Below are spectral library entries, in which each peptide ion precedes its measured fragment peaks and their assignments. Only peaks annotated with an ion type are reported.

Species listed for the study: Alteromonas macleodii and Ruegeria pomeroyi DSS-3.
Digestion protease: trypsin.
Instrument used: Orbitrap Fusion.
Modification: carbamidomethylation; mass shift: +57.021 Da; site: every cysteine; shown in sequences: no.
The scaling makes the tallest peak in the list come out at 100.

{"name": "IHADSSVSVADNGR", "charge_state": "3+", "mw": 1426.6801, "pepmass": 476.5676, "mz": [158.093, 159.076, 159.113, 169.097, 175.119, 187.071, 187.108, 209.104, 215.114, 223.156, 232.141, 251.150, 322.187, 329.157, 346.184, 437.214, 461.210, 506.235, 532.248, 593.266, 611.277, 631.317, 692.335, 710.345, 718.349, 779.370], "intensity": [10.7, 2.8, 28.7, 4.2, 32.3, 3.1, 14.3, 8.3, 2.8, 3.2, 10.3, 40.2, 8.4, 9.4, 60.2, 8.4, 38.8, 3.6, 100.0, 24.8, 27.0, 23.5, 9.4, 7.7, 30.3, 24.7], "ann": ["y1-NH3+", "internal-AD-CO", "internal-SV-CO", "internal-SV-H2O", "y1+", "internal-AD", "internal-SV", "internal-HA", "y2-NH3+", "a2+", "y2+", "b2+", "b3+", "y3-NH3+", "y3+", "b4+", "y4+", "b5-H2O+", "y5+", "b6-H2O+", "b6+", "y6+", "b7-H2O+", "b7+", "y7+", "b8-H2O+"]}
Estimated confidence: firm

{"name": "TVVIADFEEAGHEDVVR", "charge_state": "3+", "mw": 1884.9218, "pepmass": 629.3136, "mz": [157.133, 158.092, 171.149, 173.128, 175.119, 185.129, 185.165, 187.071, 199.144, 201.123, 213.159, 235.107, 249.123, 259.091, 263.102, 274.187, 277.118, 284.196, 300.155, 300.191, 330.127, 334.139, 373.255, 377.694, 392.144, 399.223, 406.159, 406.207, 441.725, 463.182, 488.283, 497.240, 521.188, 561.761, 570.767, 617.325, 644.300, 701.815, 728.325, 737.333, 754.382, 793.874, 811.403, 843.406, 882.441, 993.472, 1011.483, 1122.510, 1123.499, 1140.525, 1287.593, 1402.623, 1473.657], "intensity": [2.3, 1.7, 1.8, 100.0, 11.6, 3.3, 27.0, 2.4, 1.6, 57.2, 14.4, 8.0, 3.0, 2.4, 4.4, 3.6, 7.2, 2.4, 8.4, 15.4, 1.7, 5.6, 12.0, 2.9, 3.6, 2.9, 4.0, 1.5, 2.6, 3.9, 6.6, 3.9, 1.6, 2.1, 3.1, 9.1, 10.0, 8.1, 2.1, 20.2, 10.4, 7.8, 25.3, 4.4, 23.7, 2.8, 18.9, 2.1, 1.9, 13.7, 6.6, 6.3, 8.9], "ann": ["internal-IA-CO", "y1-NH3+", "internal-VV-CO", "a2+", "y1+", "internal-IA", "internal-VI-CO", "internal-AD", "internal-VV", "b2+", "internal-VI", "internal-DF-CO", "internal-FE-CO", "internal-EE", "internal-DF", "y2+", "internal-FE", "internal-VIA", "internal-IAD", "b3+", "internal-EEA", "internal-ADF", "y3+", "y6++", "internal-DFE", "internal-VIAD", "internal-FEE", "y7++", "y8++", "internal-ADFE", "y4+", "y9-H2O++", "internal-DFEE", "y10-H2O++", "y10++", "y5+", "y11++", "y12++", "y13-H2O++", "y13++", "y6+", "y14++", "y7+", "y15++", "y8+", "y9-H2O+", "y9+", "y10-H2O+", "y10-NH3+", "y10+", "y11+", "y12+", "y13+"]}
Estimated confidence: firm

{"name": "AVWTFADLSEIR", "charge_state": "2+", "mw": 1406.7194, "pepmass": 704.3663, "mz": [159.078, 159.091, 171.112, 175.119, 187.071, 201.123, 219.111, 221.128, 249.123, 260.139, 270.122, 271.176, 288.133, 288.202, 300.155, 399.231, 417.246, 440.226, 458.237, 504.279, 617.366, 732.389, 803.425, 950.493, 1051.539, 1237.625], "intensity": [3.6, 100.0, 18.5, 27.8, 7.8, 8.0, 2.4, 3.4, 2.9, 9.0, 9.8, 6.6, 13.1, 23.9, 3.4, 2.4, 2.2, 7.1, 6.5, 12.9, 31.2, 25.4, 45.6, 49.1, 46.9, 18.7], "ann": ["internal-AD-CO", "imm(W)", "b2+", "y1+", "internal-AD", "internal-LS", "internal-FA", "internal-TF-CO", "internal-TF", "internal-WT-CO", "internal-WT-H2O", "y2-NH3+", "internal-WT", "y2+", "internal-ADL", "y3-H2O+", "y3+", "b4-H2O+", "b4+", "y4+", "y5+", "y6+", "y7+", "y8+", "y9+", "y10+"]}
Estimated confidence: firm

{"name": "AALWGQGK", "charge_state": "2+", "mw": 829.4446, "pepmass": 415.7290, "mz": [157.133, 158.092, 159.091, 185.128, 186.087, 186.123, 187.107, 204.134, 243.108, 244.109, 256.166, 272.175, 279.636, 300.170, 314.182, 315.165, 332.193, 344.692, 371.203, 389.213, 429.188, 485.253, 558.267, 575.293, 671.348, 688.376, 759.413], "intensity": [11.8, 2.2, 35.4, 3.9, 6.1, 6.1, 2.4, 30.4, 2.4, 3.9, 6.8, 18.1, 6.3, 14.6, 8.5, 14.2, 9.4, 4.6, 2.4, 92.3, 3.6, 2.1, 7.2, 100.0, 2.3, 27.2, 8.4], "ann": ["internal-AL-CO", "internal-GQ-CO", "imm(W)", "internal-AL", "internal-GQ", "y2-H2O+", "y2-NH3+", "y2+", "internal-GQG", "internal-WG", "b3+", "internal-LW-CO", "y5-NH3++", "internal-LW", "y3-H2O+", "y3-NH3+", "y3+", "y6++", "y4-H2O+", "y4+", "internal-WGQG", "internal-LWGQ", "y5-NH3+", "y5+", "y6-NH3+", "y6+", "y7+"]}
Estimated confidence: firm

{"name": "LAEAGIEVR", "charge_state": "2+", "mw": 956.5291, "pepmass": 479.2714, "mz": [157.133, 158.092, 171.112, 173.092, 175.119, 183.076, 185.128, 201.087, 201.123, 229.117, 242.149, 257.160, 258.109, 272.123, 274.187, 300.155, 314.170, 329.146, 371.191, 386.202, 403.229, 516.313, 573.334, 644.371, 755.403, 773.413, 844.450], "intensity": [73.1, 6.5, 5.3, 12.8, 30.4, 7.6, 69.2, 20.6, 4.6, 2.4, 3.8, 6.1, 4.0, 6.1, 50.6, 5.0, 15.9, 2.2, 3.7, 3.1, 34.0, 10.0, 66.0, 81.3, 15.1, 100.0, 55.4], "ann": ["a2+", "y1-NH3+", "internal-GI", "internal-AE-CO", "y1+", "internal-AE-H2O", "b2+", "internal-AE", "internal-EV-CO", "internal-EV", "internal-AGI", "y2-NH3+", "internal-EAG", "internal-AEA", "y2+", "internal-GIE", "b3+", "internal-AEAG", "internal-EAGI", "y3-NH3+", "y3+", "y4+", "y5+", "y6+", "y7-H2O+", "y7+", "y8+"]}
Estimated confidence: firm

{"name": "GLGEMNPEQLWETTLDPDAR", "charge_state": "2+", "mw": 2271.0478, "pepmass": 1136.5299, "mz": [171.113, 175.119, 187.071, 227.102, 228.133, 246.156, 355.160, 357.176, 458.235, 573.259, 585.234, 787.395, 888.440, 1017.483, 1052.463, 1069.486, 1298.630, 1316.651, 1670.801], "intensity": [4.1, 14.0, 12.3, 3.4, 3.0, 66.1, 10.0, 3.5, 100.0, 11.5, 11.4, 10.4, 17.5, 21.9, 4.1, 4.2, 5.3, 18.3, 39.8], "ann": ["b2+", "y1+", "internal-GE", "internal-PE", "b3+", "y2+", "internal-PEQ", "b4+", "y4+", "y5+", "b6-NH3+", "y7+", "y8+", "y9+", "b10-NH3+", "b10+", "y11-H2O+", "y11+", "y14+"]}
Estimated confidence: firm